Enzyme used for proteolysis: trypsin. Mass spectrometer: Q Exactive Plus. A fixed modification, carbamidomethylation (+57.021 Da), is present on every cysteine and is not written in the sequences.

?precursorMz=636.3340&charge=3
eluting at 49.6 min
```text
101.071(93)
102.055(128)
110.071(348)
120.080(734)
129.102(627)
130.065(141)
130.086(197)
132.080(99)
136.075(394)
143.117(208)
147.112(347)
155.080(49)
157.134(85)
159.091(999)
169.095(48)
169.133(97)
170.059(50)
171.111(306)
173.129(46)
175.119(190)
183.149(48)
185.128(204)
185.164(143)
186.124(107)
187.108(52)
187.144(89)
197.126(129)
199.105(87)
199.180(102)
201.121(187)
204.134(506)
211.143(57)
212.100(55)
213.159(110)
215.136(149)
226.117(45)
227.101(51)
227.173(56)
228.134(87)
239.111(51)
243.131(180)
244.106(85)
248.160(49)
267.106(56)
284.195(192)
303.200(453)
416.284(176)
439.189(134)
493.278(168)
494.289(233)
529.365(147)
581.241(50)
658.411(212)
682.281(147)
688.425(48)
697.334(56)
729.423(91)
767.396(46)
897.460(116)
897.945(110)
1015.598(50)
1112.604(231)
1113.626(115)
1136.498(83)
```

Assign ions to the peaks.
y1 147.112
y2 204.134
y3 303.200
y4 416.284
y5 529.365
y6 658.411
y10 1112.604
y16++ 897.460
b2 171.111
b10 1136.498
y1-H2O 129.102
y1-NH3 130.086
y2-H2O 186.124
y2-NH3 187.108
y14-NH3++ 767.396
a2 143.117
int IV-CO 185.164
int TP 199.105
int LI-CO 199.180
int IV 213.159
int EL-CO 215.136
int LI 227.173
int HT 239.111
int EL 243.131
int GW 244.106
int EH 267.106
int AEHT 439.189
int PDELEL 697.334
imm(E) 102.055
imm(H) 110.071
imm(W) 159.091

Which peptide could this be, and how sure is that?
1. LGWAEHTPDELELIVGK | 99%